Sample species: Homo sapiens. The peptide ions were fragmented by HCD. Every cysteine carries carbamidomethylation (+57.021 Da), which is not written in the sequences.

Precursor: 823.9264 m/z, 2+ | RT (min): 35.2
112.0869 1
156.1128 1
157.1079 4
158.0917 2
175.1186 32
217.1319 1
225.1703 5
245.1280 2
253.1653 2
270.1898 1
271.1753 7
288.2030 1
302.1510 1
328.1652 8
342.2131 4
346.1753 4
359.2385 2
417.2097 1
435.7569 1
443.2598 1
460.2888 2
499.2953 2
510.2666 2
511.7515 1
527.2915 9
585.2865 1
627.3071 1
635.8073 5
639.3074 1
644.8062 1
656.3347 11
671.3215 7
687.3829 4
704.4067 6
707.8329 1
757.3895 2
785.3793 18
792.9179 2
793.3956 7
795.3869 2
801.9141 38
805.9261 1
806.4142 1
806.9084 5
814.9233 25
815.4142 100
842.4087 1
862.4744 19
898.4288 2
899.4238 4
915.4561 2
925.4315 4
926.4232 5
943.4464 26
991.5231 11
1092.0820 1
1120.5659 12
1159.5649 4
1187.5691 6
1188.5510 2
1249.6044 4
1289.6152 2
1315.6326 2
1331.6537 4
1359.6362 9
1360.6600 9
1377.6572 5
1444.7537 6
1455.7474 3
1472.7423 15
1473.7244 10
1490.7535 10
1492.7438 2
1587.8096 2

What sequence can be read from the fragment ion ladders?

The 2+ precursor ion, m/z 823.9264, has neutral mass 1645.838 Da.

Beginning at water plus a proton (19.018), read the y ions from the C-terminus:
y1 175.1186: +156.1008 = R
y2 288.2030: +113.0844 = L/I
y3 359.2385: +71.0355 = A
y4 460.2888: +101.0503 = T
y6 704.4067: +244.1179 = possibly F + P, or L/I + M (order not shown)
y8 862.4744: +158.0677 = possibly A + S, or G + T (order not shown)
y9 991.5231: +129.0487 = E
y10 1120.5659: +129.0428 = E
y11 1249.6044: +129.0385 = E
y12 1377.6572: +128.0528 = Q
y13 1490.7535: +113.0963 = L/I
Last y ion to MH+: 156.09 = R

b fragments, read from the N-terminus, starting with one proton (1.007):
b2 270.1898: +269.1825 = possibly L/I + R (order not shown)
b4 527.2915: +257.1017 = possibly A + W, or C(+57.02) + P, or E + Q (order not shown)
b5 656.3347: +129.0432 = E
b6 785.3793: +129.0446 = E
b7 842.4087: +57.0294 = G
b8 943.4464: +101.0377 = T
b10 1187.5691: +244.1227 = possibly F + P, or L/I + M (order not shown)
b12 1359.6362: +172.0671 = possibly A + T, or D + G (order not shown)
Last b -> MH+ - H2O (whole peptide): 269.20 = possibly L/I + R (order not shown)

So far the sequence reads RLQEEEGT[gap 244.1227]TALR, with masses in place of the unread parts. L = Leu or Ile.

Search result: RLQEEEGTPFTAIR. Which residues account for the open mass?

PF weighs 244.121, for the gap of 244.1227.
The peptide's calculated mass is 1645.842 Da.

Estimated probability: 0.99
Peak identities:
- 175.1186: y1
- 288.2030: y2
- 359.2385: y3
- 460.2888: y4
- 704.4067: y6
- 862.4744: y8
- 991.5231: y9
- 1120.5659: y10
- 1249.6044: y11
- 1377.6572: y12
- 1490.7535: y13
- 270.1898: b2
- 527.2915: b4
- 656.3347: b5
- 785.3793: b6
- 842.4087: b7
- 943.4464: b8
- 1187.5691: b10
- 644.8062: b11++
- 1359.6362: b12
- 1472.7423: b13
- 157.1079: y1-H2O
- 158.0917: y1-NH3
- 271.1753: y2-NH3
- 342.2131: y3-NH3
- 443.2598: y4-NH3
- 687.3829: y6-NH3
- 1360.6600: y12-NH3
- 1473.7244: y13-NH3
- 253.1653: b2-NH3
- 510.2666: b4-NH3
- 639.3074: b5-NH3
- 925.4315: b8-H2O
- 926.4232: b8-NH3
- 511.7515: b9-H2O++
- 585.2865: b10-H2O++
- 635.8073: b11-H2O++
- 671.3215: b12-H2O++
- 499.2953: a4
- 915.4561: a8
- 1159.5649: a10
- 1331.6537: a12
- 814.9233: prec-H2O++
- 815.4142: prec-NH3++
- 217.1319: internal PF-CO
- 245.1280: internal PF
- 328.1652: internal TPF-H2O
- 346.1753: internal TPF
- 417.2097: internal PFTA
- 112.0869: R-NH3 immonium